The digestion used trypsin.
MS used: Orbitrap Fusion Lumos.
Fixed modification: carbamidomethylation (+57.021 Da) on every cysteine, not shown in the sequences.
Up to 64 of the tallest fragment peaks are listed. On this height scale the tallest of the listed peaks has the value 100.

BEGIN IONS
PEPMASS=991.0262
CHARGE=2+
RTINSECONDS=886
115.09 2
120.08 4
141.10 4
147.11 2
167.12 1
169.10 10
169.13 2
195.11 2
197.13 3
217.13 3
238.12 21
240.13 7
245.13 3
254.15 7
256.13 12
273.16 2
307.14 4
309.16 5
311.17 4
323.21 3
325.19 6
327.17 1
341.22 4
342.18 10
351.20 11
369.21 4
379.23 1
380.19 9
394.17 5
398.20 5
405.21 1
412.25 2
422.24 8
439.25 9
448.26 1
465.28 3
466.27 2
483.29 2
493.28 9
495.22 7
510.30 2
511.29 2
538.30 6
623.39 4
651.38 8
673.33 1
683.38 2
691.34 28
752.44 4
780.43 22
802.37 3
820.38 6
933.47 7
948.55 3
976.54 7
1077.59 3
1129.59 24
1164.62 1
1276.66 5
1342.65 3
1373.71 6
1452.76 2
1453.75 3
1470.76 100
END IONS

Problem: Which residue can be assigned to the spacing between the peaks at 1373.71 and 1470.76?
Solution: The separation is 97.05, consistent with proline (P) at residue mass 97.05.

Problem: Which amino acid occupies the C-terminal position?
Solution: Lysine, i.e. K.

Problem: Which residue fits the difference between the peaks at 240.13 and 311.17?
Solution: Spacing 71.04 -> alanine (A), residue mass 71.04.

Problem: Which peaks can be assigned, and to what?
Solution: y13 1470.76, y6 691.34, y10 1129.59, internal PAS-H2O 238.12, internal PAS 256.13, internal AP 169.10, internal PPF 342.18, b6-H2O 493.28, b5-H2O 380.19, internal PPFPVL 651.38, b3 240.13, y4 495.22, y8 933.47, y12 1373.71, internal PPFPV 538.30, y7 820.38, y11 1276.66, b5 398.20, y3 394.17, y2 307.14, b4 311.17, Imm-F 120.08, internal AP-CO 141.10, internal PASI 369.21, internal PF 245.13, y7-H2O 802.37, y13-NH3 1453.75, internal PV 197.13, internal PF-CO 217.13, internal PV-CO 169.13, a6 483.29, internal PP 195.11, y13-H2O 1452.76, b6 511.29, a2 115.09, y1 147.11, internal PFPVLE 683.38, internal APAS 327.17, y6-H2O 673.33, internal PP-CO 167.12

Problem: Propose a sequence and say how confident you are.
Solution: AAPASIPPFPVLEPVTSCK, confident, 99%

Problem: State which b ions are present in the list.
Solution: b3, b4, b5 and b6.

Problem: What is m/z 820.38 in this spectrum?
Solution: m/z 820.38 is due to y7, that is, the last 7 residues (EPVTSCK), charge 1+.

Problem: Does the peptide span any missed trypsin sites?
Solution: None.